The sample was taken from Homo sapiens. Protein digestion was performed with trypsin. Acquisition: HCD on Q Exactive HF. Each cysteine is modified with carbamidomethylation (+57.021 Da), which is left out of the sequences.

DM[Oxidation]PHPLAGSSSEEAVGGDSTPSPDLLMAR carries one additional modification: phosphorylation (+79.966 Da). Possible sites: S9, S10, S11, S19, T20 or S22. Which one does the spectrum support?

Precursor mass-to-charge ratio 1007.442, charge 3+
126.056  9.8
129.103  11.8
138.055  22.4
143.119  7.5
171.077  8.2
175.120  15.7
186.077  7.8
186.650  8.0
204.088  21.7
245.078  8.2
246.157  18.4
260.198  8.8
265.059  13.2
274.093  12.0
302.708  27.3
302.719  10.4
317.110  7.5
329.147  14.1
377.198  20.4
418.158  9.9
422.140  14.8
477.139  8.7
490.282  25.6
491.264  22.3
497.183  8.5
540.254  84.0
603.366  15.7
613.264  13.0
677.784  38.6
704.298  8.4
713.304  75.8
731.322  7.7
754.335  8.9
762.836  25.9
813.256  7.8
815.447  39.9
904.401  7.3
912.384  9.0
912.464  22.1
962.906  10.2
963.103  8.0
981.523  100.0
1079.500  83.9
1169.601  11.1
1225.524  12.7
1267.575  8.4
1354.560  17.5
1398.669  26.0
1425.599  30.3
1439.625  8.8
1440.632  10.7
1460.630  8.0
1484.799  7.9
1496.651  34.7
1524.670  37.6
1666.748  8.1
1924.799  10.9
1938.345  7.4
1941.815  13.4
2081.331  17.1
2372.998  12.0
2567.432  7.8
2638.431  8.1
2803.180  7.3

With the modification on S22 there is a fit to y9^2 at 540.254, y9 at 1079.500 and b20 at 1941.815; with it on T20 there is not. y9^2 at 540.254, y9 at 1079.500 and b20 at 1941.815 can be explained by S22 but not by S19. Checked against y9^2 at 540.254, b14^2 at 713.304 and y9 at 1079.500: S22 fits, no fit for S11. S22 bears the modification, and the peptide is DM[Oxidation]PHPLAGSSSEEAVGGDSTPS[Phospho]PDLLMAR.

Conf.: firm
Ion assignments:
y1: 175.120
y2: 246.157
y3: 377.198
y4: 490.282
y5: 603.366
y7: 815.447
y9: 1079.500
y9^2: 540.254
y11: 1267.575
y13: 1439.625
y14: 1496.651
y16: 1666.748
b4: 497.183
b12: 1225.524
b12^2: 613.264
b13: 1354.560
b13^2: 677.784
b14: 1425.599
b14^2: 713.304
b15: 1524.670
b15^2: 762.836
b20: 1941.815
y9-98: 981.523
y9-98^2: 491.264
y11-98: 1169.601
y14-98: 1398.669
b9-18: 904.401
b14-18^2: 704.298
internal PS[Phospho]: 265.059
internal GGDS: 317.110
internal VGGD: 329.147
internal PS[Phospho]PD: 477.139
y13 iso1: 1440.632